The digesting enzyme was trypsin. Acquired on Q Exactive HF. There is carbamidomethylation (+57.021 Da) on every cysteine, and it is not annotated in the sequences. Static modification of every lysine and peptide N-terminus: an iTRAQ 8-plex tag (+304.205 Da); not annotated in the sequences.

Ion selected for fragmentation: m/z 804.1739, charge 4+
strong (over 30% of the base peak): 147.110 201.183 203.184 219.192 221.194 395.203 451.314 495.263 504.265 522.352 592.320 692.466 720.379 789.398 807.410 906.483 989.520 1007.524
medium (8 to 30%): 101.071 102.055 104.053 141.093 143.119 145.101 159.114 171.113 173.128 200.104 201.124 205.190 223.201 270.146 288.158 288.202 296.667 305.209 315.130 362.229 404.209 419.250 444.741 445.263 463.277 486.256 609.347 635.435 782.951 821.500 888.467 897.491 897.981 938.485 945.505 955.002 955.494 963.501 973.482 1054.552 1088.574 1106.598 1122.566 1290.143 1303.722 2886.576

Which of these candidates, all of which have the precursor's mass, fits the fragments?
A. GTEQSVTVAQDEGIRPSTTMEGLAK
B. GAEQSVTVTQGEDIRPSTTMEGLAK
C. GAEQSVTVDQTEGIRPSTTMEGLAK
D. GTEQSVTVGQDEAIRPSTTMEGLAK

It's A: GTEQSVTVAQDEGIRPSTTMEGLAK. Totals of matched b and y ions: 18 for A, 9 for B, 9 for C and 16 for D.

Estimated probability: 99%
Explained peaks: immonium Q (101.071), immonium E (102.055), immonium M (104.053), int VA (171.113), int VT-CO (173.128), int AQ (200.104), int VT (201.124), tag ion (305.209), int AQD (315.130), b1 (362.229), b2-H2O (445.263), y1 (451.314), b2 (463.277), y2 (522.352), b3 (592.320), y3 (635.435), y4 (692.466), b4 (720.379), b5-H2O (789.398), b5 (807.410), y5 (821.500), b6-H2O (888.467), y14++ (897.491), b6 (906.483), b15++ (938.485), y15++ (955.002), b7-H2O (989.520), b7 (1007.524), y17++ (1054.552), b8-H2O (1088.574), b8 (1106.598), b19-H2O++ (1122.566), b22++ (1290.143)